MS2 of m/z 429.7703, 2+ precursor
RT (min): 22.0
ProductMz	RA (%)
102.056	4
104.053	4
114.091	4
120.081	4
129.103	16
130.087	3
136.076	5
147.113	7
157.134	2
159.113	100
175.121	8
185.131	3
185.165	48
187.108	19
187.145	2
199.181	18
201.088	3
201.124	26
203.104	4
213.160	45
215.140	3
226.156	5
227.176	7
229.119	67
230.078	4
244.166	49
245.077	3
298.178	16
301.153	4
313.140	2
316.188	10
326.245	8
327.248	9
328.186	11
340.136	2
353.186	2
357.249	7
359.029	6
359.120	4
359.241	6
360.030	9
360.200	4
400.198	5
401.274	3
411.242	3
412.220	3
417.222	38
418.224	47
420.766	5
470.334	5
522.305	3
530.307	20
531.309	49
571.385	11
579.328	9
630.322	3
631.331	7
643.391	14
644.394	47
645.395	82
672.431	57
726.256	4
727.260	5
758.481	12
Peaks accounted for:
ion	m/z
y1-H2O+	129.103
y1-NH3+	130.087
y1+	147.113
a2+	159.113
b2+	187.108
y2-H2O+	226.156
y2+	244.166
int(TTL-H2O)	298.178
int(TTL)	316.188
y3+	357.249
prec-H2O++	420.766
y4+	470.334
y5+	571.385
y6+	672.431
Best hit: SVTTLLPK - 0.99
Elemental formula: C39H71N9O12 | Theoretical neutral mass: 857.5222 Da | Backbone bonds with an ion: 6 of 7 | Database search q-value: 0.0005 | From protein: SAM (And some other nucleotide) binding motif (MMP1375, Q6LXH6) | Species: Methanococcus maripaludis | Observed mass: 857.526 Da
Apparently also in the isolation window: VLLIGGGAR (2+, m/z 428.28): y1+ 175.121, b2+ 213.160, b3+ 326.245, y4+ 360.200, y5+ 417.222, y6+ 530.307, y7+ 643.391

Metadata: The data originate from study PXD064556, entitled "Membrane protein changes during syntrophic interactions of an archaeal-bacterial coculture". The study covers Nitratidesulfovibrio vulgaris str. Hildenborough and Methanococcus maripaludis S2. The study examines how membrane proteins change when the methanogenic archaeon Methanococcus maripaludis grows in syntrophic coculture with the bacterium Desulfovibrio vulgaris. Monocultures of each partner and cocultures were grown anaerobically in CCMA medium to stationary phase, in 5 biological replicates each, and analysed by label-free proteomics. The sample: treatment: monoculture; material: whole cells; medium: CCMA medium, anaerobic, 37 °C; time: stationary phase. Digestion: trypsin. Recorded with HCD fragmentation (instrument: Orbitrap Exploris 480).